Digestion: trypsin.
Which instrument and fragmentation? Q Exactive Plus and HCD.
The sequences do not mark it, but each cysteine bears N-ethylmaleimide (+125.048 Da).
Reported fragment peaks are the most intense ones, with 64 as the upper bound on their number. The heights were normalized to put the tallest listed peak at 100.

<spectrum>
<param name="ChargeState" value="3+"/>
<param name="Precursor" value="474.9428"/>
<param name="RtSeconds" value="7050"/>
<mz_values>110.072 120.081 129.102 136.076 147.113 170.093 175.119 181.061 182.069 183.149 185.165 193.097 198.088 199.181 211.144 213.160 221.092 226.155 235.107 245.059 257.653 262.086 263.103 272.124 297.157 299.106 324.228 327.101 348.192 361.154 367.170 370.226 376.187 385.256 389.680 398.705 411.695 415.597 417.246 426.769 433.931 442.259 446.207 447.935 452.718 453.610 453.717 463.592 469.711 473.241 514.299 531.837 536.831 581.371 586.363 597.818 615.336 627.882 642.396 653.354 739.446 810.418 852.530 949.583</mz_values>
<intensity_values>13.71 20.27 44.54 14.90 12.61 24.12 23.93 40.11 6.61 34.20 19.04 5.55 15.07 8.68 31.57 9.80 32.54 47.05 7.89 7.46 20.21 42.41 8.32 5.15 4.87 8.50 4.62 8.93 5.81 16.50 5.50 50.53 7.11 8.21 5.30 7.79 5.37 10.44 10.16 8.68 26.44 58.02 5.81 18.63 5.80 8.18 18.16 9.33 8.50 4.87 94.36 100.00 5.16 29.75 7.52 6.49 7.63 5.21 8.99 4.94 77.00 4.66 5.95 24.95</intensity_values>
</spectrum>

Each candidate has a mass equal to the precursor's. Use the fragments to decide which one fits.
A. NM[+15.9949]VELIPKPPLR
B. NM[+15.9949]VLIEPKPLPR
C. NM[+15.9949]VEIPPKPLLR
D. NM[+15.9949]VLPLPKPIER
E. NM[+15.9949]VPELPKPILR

D - NM[+15.9949]VLPLPKPIER. In terms of matched b and y ions, the counts are 6 for A, 7 for B, 5 for C, 14 for D and 5 for E.

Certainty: 99%
Assigned peaks: 175.12 is y1, 417.25 is y3, 514.30 is y4, 257.65 is y4²⁺, 642.40 is y5, 739.45 is y6, 370.23 is y6²⁺, 852.53 is y7, 426.77 is y7²⁺, 949.58 is y8, 531.84 is y9²⁺, 581.37 is y10²⁺, 262.09 is b2, 361.15 is b3, 198.09 is b2-CH4SO, 245.06 is b2-NH3, 297.16 is b3-CH4SO, 453.61 is p-CH4SO³⁺, 183.15 is int LP-CO, 185.17 is int VL-CO, 211.14 is int LP, 213.16 is int VL, 226.16 is int PK, 324.23 is int LPL